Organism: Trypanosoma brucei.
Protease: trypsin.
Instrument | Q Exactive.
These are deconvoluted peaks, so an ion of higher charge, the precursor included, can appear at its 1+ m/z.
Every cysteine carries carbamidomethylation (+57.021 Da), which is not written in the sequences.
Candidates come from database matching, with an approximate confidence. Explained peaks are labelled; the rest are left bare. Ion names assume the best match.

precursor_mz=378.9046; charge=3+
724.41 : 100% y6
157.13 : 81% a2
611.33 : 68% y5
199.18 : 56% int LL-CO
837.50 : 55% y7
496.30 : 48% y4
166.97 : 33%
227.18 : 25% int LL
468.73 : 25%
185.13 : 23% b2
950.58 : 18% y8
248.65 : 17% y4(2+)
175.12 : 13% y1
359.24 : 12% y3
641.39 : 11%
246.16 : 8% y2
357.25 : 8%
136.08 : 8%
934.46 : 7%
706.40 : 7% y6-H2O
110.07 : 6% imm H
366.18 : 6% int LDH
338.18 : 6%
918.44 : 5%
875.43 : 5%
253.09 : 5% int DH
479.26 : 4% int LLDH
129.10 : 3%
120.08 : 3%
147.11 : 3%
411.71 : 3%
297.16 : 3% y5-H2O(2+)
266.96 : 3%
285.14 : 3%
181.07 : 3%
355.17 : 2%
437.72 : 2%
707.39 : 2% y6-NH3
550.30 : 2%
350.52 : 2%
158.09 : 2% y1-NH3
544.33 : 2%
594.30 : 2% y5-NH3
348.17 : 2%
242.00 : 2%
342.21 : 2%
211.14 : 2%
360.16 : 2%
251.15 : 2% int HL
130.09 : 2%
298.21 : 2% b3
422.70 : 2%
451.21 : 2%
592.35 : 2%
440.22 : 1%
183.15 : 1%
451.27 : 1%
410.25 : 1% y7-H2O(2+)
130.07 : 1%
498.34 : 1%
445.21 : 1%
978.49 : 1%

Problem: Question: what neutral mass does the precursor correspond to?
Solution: 1133.692 Da = 3 × (m/z − 1.00728).

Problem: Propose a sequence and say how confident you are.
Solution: ALLLLDHLAR
Assignment confidence: 0.99

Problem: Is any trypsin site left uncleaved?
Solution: None present.

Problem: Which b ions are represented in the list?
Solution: b2 and b3.

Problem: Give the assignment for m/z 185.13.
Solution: Peak m/z 185.13 -> b2: the first 2 residues (AL), charge 1+.